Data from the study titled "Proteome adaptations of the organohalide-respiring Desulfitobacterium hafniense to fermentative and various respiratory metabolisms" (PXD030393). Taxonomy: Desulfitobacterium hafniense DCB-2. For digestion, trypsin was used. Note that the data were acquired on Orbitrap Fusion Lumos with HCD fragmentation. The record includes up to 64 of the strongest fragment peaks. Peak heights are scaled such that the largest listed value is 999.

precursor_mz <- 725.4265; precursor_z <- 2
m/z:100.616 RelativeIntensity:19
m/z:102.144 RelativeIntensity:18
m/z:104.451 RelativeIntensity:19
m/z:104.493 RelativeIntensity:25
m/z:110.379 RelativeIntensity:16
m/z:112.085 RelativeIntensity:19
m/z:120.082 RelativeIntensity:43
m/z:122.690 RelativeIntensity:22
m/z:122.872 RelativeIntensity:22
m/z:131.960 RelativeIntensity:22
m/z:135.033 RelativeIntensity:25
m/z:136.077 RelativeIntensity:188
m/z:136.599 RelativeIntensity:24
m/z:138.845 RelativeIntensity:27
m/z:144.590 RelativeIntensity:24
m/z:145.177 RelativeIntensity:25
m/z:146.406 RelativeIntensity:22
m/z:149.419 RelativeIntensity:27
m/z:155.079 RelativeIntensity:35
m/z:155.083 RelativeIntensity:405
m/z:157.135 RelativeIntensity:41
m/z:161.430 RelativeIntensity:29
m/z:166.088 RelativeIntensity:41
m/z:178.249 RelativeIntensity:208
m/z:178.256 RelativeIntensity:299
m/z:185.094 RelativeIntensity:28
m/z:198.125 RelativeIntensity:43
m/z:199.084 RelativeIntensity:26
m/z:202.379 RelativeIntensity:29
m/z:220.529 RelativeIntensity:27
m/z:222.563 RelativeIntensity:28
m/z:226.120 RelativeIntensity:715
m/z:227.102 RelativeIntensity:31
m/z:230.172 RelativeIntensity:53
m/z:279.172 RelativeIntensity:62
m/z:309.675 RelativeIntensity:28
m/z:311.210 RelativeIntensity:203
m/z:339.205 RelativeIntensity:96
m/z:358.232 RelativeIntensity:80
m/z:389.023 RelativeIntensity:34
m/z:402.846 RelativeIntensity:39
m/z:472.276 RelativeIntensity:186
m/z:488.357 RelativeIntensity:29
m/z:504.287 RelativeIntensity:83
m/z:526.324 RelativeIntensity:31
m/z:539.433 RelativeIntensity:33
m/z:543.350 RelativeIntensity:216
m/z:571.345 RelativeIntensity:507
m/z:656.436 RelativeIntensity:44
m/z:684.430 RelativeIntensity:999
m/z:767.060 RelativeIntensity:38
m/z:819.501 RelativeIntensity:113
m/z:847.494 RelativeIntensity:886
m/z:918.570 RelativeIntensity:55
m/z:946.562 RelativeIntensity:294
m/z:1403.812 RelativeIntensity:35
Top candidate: (+229.16)-QNVLYVPGALF 0.99
Modified residues: a TMT 6/10/11-plex tag on the N-terminus; Elemental formula: C67[13C]4H109N14[15N]O17; Monoisotopic mass: 1448.8230 Da; Precursor error: +10.6 ppm; Cleavages seen: 8 of 10; From protein: Putative transcriptional regulator, GntR family (Dhaf_3288, B8G2F6); Residues: 341-351; Species: Desulfitobacterium hafniense; Precursor neutral mass: 1448.838 Da; Residues whose order the peaks leave open: P7-A9
Fragment matches:
imm F 120.082
imm Y 136.077
internal PG 155.083
y1 166.088
internal PGA 226.120
cleaved tag 230.172
y2 279.172
internal PGAL 339.205
b1 358.232
b2 472.276
y5 504.287
a3 543.350
b3 571.345
a4 656.436
b4 684.430
a5 819.501
b5 847.494
a6 918.570
b6 946.562